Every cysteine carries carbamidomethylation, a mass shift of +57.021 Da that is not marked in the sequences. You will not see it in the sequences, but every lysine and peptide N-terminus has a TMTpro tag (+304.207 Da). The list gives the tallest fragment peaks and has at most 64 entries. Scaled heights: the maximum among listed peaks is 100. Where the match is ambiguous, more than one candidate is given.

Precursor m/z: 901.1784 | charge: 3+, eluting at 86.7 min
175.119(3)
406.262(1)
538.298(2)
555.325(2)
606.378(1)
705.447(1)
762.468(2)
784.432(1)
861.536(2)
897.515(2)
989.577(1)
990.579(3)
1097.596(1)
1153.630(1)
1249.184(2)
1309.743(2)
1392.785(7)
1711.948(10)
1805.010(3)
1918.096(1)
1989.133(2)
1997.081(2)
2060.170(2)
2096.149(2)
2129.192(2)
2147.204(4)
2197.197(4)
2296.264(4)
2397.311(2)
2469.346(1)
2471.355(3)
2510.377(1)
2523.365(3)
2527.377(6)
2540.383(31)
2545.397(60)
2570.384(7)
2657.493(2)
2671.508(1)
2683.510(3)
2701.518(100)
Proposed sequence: TVTVGVEYRPVVAELAASPPSVR - very high
PTMs: only the fixed ones
Calculated mass: 2700.5135 Da
Precursor error: -0.0 ppm
Cleavages seen: 15 of 22
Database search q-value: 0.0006
Protein's organism: Rattus norvegicus
Measured neutral mass: 2700.513 Da
Order taken from the database: Y8-R9, P10-V12, A13-E14, P19-V22
Explained peaks:
175.119(3) [y1]
406.262(1) [b1]
538.298(2) [y5-NH3]
555.325(2) [y5]
606.378(1) [b3]
705.447(1) [b4]
762.468(2) [b5]
784.432(1) [y8]
861.536(2) [b6]
897.515(2) [y9]
989.577(1) [?]
990.579(3) [b7]
1097.596(1) [y11]
1153.630(1) [?]
1249.184(2) [?]
1309.743(2) [b9]
1392.785(7) [y14]
1711.948(10) [y16]
1805.010(3) [b14]
1918.096(1) [b15]
1989.133(2) [b16]
1997.081(2) [y19]
2060.170(2) [b17]
2096.149(2) [y20]
2129.192(2) [b18-H2O]
2147.204(4) [b18]
2197.197(4) [y21]
2296.264(4) [y22]
2397.311(2) [?]
2469.346(1) [?]
2471.355(3) [?]
2510.377(1) [b22-NH3]
2523.365(3) [?]
2527.377(6) [?]
2540.383(31) [?]
2545.397(60) [?]
2570.384(7) [?]
2657.493(2) [?]
2671.508(1) [?]
2683.510(3) [?]
2701.518(100) [p]

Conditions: Sample source (organism): Rattus norvegicus. Sample conditions: material: hippocampus; time: young adult (8 weeks old at start); tmt mix: ethanol gavage and water gavage rats; fraction: 5. Proteins were subjected to digestion with trypsin. The instrument in this experiment was Q Exactive HF.